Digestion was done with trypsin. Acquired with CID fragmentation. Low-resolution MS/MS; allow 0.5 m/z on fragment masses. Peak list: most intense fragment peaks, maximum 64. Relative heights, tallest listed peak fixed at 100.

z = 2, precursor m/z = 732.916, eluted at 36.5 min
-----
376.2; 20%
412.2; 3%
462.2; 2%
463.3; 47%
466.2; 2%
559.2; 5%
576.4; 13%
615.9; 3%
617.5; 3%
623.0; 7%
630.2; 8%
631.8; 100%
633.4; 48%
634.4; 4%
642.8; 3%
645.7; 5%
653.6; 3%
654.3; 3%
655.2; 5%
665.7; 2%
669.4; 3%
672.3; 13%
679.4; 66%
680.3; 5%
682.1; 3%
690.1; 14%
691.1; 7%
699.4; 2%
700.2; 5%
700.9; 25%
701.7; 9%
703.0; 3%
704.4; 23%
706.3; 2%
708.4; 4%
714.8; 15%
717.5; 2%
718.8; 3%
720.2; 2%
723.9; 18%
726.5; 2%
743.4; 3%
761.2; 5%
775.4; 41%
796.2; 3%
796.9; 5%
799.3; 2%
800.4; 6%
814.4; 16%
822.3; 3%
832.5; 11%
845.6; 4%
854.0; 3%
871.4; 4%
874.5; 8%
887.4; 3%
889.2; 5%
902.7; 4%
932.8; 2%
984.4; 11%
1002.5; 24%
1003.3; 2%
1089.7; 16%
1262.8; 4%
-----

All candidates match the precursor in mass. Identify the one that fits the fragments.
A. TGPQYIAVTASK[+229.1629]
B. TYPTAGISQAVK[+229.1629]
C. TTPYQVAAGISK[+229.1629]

The peptide is TTPYQVAAGISK[+229.1629] (C). b and y ions with a match: 6 for A, 9 for B and 16 for C.

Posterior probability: 99%
Fragment matches: [(376.2, "y1"), (576.4, "y3"), (633.4, "y4"), (704.4, "y5"), (775.4, "y6"), (874.5, "y7"), (1262.8, "y10"), (631.8, "y10++"), (761.2, "b7"), (832.5, "b8"), (1089.7, "b11"), (672.3, "b6-H2O"), (743.4, "b7-H2O"), (814.4, "b8-H2O"), (871.4, "b9-H2O"), (984.4, "b10-H2O"), (463.3, "y2 or b4"), (1002.5, "b10 or y8"), (723.9, "precursor-H2O++"), (634.4, "y4 M+1")]